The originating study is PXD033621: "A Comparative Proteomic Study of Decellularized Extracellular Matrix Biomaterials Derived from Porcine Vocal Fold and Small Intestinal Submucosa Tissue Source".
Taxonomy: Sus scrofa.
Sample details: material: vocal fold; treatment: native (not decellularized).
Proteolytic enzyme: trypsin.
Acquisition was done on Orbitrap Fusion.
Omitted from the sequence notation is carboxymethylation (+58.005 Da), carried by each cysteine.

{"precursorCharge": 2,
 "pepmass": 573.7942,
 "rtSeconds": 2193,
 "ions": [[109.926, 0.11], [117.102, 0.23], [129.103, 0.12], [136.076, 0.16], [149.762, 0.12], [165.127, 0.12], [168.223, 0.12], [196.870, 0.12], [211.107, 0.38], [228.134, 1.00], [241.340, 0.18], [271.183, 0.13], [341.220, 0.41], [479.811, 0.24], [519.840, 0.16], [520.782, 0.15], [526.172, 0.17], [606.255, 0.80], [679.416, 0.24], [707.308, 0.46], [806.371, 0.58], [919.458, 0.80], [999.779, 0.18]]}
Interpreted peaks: 606.26 = y6 | 707.31 = y7 +T | 806.37 = y8 +V | 919.46 = y9 +L | 228.13 = b2 +VQ | 341.22 = b3 +L | 129.10 = y1-H2O | 211.11 = b2-NH3
Assignment: VQLVTPCGSGK [90%]
Calculated monoisotopic mass: 1145.5751 Da | Precursor mass error: -1.1 ppm | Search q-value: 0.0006 | Measured neutral mass: 1145.574 Da